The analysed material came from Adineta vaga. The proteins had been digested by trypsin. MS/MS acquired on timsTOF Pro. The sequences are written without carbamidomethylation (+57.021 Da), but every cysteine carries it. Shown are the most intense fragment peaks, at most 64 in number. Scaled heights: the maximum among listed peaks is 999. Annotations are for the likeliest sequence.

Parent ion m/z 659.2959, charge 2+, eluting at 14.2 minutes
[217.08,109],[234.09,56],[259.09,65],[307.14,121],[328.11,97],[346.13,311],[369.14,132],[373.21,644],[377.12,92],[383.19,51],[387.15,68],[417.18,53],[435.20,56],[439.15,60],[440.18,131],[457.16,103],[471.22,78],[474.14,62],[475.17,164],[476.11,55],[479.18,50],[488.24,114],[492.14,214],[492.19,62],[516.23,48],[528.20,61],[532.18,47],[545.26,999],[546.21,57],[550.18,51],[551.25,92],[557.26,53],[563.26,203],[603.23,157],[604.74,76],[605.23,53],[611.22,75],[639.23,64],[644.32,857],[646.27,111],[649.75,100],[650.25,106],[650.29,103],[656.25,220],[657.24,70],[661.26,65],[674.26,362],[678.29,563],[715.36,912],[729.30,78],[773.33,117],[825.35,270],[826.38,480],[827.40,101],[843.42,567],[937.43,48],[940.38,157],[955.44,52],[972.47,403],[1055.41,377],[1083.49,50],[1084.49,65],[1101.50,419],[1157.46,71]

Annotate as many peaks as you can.
545.26 = y5, 715.36 = y7, 644.32 = y6, 373.21 = y3, 843.42 = y8, 1101.50 = y10, 972.47 = y9, 674.26 = b6, 346.13 = b3, 656.25 = b6-H2O, 475.17 = b4, 603.23 = b5, 369.14 = internal-EEQ-H2O, 773.33 = b7, 488.24 = y4, 646.27 = a6, 217.08 = b2, 650.29 = precursor-H2O²⁺, 457.16 = b4-H2O, 328.11 = b3-H2O, 551.25 = y10²⁺, 471.22 = y4-NH3, 657.24 = b6-NH3, 387.15 = internal-EEQ, 259.09 = internal-EE, 1084.49 = y10-NH3, 955.44 = y9-NH3, 1083.49 = y10-H2O

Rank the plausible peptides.
SEEEQAVGDPEK [99%]

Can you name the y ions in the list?
y3, y4, y5, y6, y7, y8, y9 and y10.